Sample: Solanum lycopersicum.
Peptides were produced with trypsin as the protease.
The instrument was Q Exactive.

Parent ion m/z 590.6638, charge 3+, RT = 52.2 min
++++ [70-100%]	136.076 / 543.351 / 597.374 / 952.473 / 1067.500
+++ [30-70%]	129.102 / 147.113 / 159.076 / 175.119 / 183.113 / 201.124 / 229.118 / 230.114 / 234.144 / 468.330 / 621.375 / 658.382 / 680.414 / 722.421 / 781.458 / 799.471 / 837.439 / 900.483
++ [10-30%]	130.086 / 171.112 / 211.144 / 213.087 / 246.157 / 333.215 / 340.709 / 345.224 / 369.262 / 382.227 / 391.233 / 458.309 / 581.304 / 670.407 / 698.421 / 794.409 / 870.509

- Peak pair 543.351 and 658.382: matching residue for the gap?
  Subtraction gives 115.031, which matches the residue mass of aspartate (D) (115.027).

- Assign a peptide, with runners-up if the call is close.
  1) RLVVETTANQDPLVSK [confident]

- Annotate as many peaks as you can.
  147.113 = y1; 234.144 = y2; 333.215 = y3; 543.351 = y5; 658.382 = y6; 900.483 = y8; 369.262 = b3; 468.330 = b4; 597.374 = b5; 698.421 = b6; 799.471 = b7; 870.509 = b8; 129.102 = y1-H2O; 130.086 = y1-NH3; 680.414 = b6-H2O; 340.709 = b6-H2O^2; 781.458 = b7-H2O; 391.233 = b7-H2O^2; 201.124 = int VE-CO; 211.144 = int PL; 213.087 = int DP; 229.118 = int VE

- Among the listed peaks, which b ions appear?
  b3, b4, b5, b6, b7 and b8.

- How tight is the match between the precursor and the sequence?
  Expected m/z 590.6634; deviation +0.7 ppm.

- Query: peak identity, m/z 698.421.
  That's b6 at m/z 698.421, in other words the first 6 residues (RLVVET), charge 1+.

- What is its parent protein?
  Superoxide dismutase (LOC101256386, A0A3Q7GSL2), residues 163 to 178; number of other genes with the same peptide: 2.